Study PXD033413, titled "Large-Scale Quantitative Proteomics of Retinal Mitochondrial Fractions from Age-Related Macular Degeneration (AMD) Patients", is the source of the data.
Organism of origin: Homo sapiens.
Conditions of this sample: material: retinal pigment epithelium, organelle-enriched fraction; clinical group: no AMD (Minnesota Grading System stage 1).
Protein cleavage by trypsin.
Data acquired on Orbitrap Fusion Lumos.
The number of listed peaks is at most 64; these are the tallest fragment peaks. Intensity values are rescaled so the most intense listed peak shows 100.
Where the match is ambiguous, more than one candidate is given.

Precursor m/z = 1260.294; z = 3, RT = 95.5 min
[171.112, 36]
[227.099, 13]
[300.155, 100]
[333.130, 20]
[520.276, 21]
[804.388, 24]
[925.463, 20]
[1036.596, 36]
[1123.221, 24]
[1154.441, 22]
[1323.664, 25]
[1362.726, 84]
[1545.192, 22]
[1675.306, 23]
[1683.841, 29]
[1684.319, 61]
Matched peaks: 1036.596 y8; 1362.726 y11 +PND; 171.112 b2 +VA; 300.155 b3 +E; 1675.306 y28-NH3++
Top candidate: VAEIPFNSTNKYQLSIHETEDPNDNRYLLVMK
ID confidence: 60%